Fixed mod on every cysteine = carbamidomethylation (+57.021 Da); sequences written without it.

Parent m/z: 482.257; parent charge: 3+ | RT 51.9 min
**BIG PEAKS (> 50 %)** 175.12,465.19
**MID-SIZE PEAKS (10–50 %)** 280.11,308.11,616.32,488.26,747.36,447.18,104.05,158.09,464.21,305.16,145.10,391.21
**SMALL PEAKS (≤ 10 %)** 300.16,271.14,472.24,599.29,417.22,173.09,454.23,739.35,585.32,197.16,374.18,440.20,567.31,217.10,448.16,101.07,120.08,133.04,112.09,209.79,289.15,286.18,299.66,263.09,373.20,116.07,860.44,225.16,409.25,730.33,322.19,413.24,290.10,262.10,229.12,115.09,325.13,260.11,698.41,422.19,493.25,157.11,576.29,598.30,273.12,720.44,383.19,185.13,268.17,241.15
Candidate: TAIADLLMQANQR (almost certain)
Modified residues: none
Elemental formula: C60H105N19O20S
Calculated monoisotopic mass: 1443.7504 Da
Share of listed intensity explained: 51%
Bond coverage: 9 of 12
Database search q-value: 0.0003
Protein match: Ssl1533 protein (ssl1533, P74778)
Location: 48-60
Taxon: Synechocystis sp.
Precursor neutral mass: 1443.749 Da
Order taken from the database: T1-A2, A4-D5, N11-Q12
Peak assignments: immonium Q at 101.07, immonium M at 104.05, immonium R-NH3 at 112.09, a2+ at 145.10, y1-H2O+ at 157.11, y1-NH3+ at 158.09, b2+ at 173.09, y1+ at 175.12, int. AI at 185.13, int. DL at 229.12, int. MQ at 260.11, b3-H2O+ at 268.17, b3+ at 286.18, int. IAD at 300.16, y6++ at 374.18, int. IADL at 413.24, y3+ at 417.22, b5-H2O+ at 454.23, b5+ at 472.24, y4+ at 488.26, b6-H2O+ at 567.31, b6+ at 585.32, y5-NH3+ at 599.29, y5+ at 616.32, b7+ at 698.41, y6-NH3+ at 730.33, y6+ at 747.36, y7+ at 860.44

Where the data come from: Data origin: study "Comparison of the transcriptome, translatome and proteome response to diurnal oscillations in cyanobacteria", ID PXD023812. Species: Synechocystis sp. PCC 6803 substr. GT-I. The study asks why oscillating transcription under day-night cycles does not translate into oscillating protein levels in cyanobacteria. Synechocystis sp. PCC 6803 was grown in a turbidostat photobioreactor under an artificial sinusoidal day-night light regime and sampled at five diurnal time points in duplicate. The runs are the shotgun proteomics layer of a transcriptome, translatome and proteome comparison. Digestion was done with trypsin. Fragmentation: HCD; instrument: Q Exactive HF.